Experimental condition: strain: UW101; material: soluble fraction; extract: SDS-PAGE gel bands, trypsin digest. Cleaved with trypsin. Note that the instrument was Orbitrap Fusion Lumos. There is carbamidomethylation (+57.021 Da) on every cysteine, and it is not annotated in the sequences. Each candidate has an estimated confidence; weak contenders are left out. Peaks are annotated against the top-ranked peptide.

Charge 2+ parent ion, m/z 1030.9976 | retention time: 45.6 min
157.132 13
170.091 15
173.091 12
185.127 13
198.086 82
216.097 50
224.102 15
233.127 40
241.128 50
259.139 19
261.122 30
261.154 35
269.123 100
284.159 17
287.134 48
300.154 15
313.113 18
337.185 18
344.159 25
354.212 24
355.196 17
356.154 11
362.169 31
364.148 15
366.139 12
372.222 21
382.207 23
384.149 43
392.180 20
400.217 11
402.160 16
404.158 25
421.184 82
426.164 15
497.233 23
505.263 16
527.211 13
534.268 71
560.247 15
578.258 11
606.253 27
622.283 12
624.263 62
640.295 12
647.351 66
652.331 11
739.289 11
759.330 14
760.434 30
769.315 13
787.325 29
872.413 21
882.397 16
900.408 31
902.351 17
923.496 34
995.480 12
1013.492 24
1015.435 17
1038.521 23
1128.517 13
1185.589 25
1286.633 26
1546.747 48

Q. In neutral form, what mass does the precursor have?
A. 2059.981 Da; that is (m/z − 1.00728) times 2.

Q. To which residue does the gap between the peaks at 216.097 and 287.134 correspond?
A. The match is alanine (A): gap 71.037, residue mass 71.037.

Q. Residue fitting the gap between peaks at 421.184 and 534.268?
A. Gap 113.084: leucine or isoleucine (L/I), residue mass 113.084.

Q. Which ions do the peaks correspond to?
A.
261.154: y(2) +NK
421.184: y(3) +C
534.268: y(4) +L
647.351: y(5) +L
760.434: y(6) +L
923.496: y(7) +Y
1038.521: y(8) +D
1185.589: y(9) +F
1286.633: y(10) +T
1546.747: y(12) +PY
216.097: b(3) +GGT
287.134: b(4) +A
400.217: b(5) +L
404.158: y(3)-NH3
198.086: b(3)-H2O
269.123: b(4)-H2O
382.207: b(5)-H2O
497.233: b(6)-H2O
259.139: a(4)
372.222: a(5)
157.132: int. AL-CO
173.091: int. TA
185.127: int. AL
233.127: int. PY-CO
261.122: int. PY
300.154: int. ALD
344.159: int. PYT-H2O
362.169: int. PYT
364.148: int. TFD
392.180: int. DYL
426.164: int. FDY
505.263: int. DYLL
527.211: int. YTFD
624.263: int. PYTFD
787.325: int. PYTFDY

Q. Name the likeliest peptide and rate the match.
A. GGTALDPYTFDYLLLCNK 99%

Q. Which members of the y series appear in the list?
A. y2, y3, y4, y5, y6, y7, y8, y9, y10 and y12.

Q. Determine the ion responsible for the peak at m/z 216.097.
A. m/z 216.097, ion b(3), the first 3 residues (GGT), charge 1+.

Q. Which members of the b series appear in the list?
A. b3, b4 and b5.